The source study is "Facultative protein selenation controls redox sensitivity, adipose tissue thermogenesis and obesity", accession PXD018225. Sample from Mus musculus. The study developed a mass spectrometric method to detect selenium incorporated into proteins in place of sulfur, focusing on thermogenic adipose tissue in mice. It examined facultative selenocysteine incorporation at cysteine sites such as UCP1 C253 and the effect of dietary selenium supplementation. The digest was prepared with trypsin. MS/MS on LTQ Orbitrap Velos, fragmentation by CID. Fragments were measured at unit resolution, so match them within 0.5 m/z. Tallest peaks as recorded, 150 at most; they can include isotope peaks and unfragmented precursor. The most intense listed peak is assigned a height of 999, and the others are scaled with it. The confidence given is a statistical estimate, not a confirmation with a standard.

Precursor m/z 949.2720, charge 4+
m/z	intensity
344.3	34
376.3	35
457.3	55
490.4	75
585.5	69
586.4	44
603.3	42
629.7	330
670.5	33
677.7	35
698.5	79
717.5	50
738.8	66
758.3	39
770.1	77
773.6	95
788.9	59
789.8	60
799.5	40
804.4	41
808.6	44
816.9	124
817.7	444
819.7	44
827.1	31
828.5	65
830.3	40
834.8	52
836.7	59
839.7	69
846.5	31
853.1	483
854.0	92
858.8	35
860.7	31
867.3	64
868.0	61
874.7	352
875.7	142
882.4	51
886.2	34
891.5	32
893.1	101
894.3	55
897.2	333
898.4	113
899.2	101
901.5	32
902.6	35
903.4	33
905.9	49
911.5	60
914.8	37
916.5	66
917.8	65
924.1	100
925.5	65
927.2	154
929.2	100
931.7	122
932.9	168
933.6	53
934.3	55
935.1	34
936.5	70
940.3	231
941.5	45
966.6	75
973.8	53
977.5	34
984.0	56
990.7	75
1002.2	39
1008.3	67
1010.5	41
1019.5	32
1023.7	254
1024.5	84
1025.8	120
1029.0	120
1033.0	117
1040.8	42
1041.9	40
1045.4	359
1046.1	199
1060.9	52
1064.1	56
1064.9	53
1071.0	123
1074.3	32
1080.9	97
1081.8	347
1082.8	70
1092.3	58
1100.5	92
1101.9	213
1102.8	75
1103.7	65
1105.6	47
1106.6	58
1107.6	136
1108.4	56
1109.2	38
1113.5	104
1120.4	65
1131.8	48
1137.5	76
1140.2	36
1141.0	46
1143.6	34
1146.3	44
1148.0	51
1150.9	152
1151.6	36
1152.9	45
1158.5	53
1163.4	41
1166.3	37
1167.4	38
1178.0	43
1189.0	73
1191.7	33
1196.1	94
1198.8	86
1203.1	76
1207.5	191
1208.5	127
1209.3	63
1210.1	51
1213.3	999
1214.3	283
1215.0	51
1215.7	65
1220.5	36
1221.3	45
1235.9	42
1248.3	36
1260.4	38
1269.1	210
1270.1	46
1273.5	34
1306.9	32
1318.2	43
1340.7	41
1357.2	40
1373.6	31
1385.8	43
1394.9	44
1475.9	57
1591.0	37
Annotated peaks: 376.3: y1, 490.4: y2, 603.3: y3, 773.6: y5, 874.7: y6, 817.7: y12^2, 932.9: y14^2, 1045.4: y16^2, 897.2: y19^3, 940.3: y20^3, 1033.0: y22^3, 1071.0: y23^3, 1113.5: y24^3, 344.3: b1, 457.3: b2, 1105.6: b7, 853.1: b10^2, 1023.7: b13^2, 1080.9: b14^2, 1269.1: b17^2, 1100.5: y17-H2O^2, 875.7: y6+i
Candidate sequences:
  [+229.1629]-NLQLFMENK[+229.1629]QPEDDLFDRLN[+0.9840]TGILNK[+229.1629]: 0.35
  [+229.1629]-NLQLFMENK[+229.1629]QPEDDLFDRLNTGILNK[+229.1629] isolated at M+1: 0.15
  [+229.1629]-NLQLFMENK[+229.1629]Q[+0.9840]PEDDLFDRLNTGILNK[+229.1629]: 0.15
  [+229.1629]-NLQLFMENK[+229.1629]QPEDDLFDRLNTGILN[+0.9840]K[+229.1629]: 0.15
Measured neutral mass: 3793.059 Da